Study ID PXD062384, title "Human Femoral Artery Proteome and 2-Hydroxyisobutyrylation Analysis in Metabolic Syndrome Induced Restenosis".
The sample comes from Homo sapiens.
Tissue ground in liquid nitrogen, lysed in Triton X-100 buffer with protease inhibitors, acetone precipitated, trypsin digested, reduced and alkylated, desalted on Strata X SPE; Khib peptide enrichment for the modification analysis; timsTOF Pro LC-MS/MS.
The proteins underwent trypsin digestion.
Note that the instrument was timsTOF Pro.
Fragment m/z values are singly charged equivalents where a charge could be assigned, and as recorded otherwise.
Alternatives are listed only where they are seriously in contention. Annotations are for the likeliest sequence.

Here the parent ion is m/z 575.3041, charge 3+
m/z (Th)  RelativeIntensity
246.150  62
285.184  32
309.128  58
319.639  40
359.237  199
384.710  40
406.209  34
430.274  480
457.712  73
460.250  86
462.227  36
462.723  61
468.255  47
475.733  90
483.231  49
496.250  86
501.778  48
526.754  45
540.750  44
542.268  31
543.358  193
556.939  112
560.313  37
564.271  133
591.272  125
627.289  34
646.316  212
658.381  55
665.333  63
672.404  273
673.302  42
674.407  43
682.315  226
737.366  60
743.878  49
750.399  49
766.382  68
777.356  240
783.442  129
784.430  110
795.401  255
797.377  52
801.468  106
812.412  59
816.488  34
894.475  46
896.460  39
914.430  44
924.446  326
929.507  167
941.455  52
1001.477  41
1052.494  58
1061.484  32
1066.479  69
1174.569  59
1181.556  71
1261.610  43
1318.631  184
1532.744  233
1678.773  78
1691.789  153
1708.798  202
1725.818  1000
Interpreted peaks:
| m/z | ion |
|---|---|
| 359.237 | y3 +LAR |
| 430.274 | y4 +A |
| 543.358 | y5 +L |
| 672.404 | y6 +E |
| 929.507 | y8 +EQ |
| 496.250 | b5 |
| 682.315 | b7 +GE |
| 795.401 | b8 +I |
| 924.446 | b9 +E |
| 462.723 | b9++ |
| 1052.494 | b10 +Q |
| 526.754 | b10++ |
| 1181.556 | b11 +E |
| 591.272 | b11++ |
| 783.442 | y7-NH3 |
| 1532.744 | b15-NH3 |
| 766.382 | b15-H2O++ |
| 468.255 | a5 |
Best candidate: ATSHVGEIEQELALAR
Match confidence: confident, 99%
Not ruled out: -
Modifications: none | Elemental formula: C73H122N22O26 | Theoretical neutral mass: 1722.8901 Da | Share of listed intensity explained: 42% | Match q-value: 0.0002 | Protein: CAP-Gly domain-containing linker protein 1 (CLIP1, P30622) | Location: 381-396 | Neutral mass: 1722.890 Da | Residues whose order the peaks leave open: A1-V5, G6-E7, L14-R16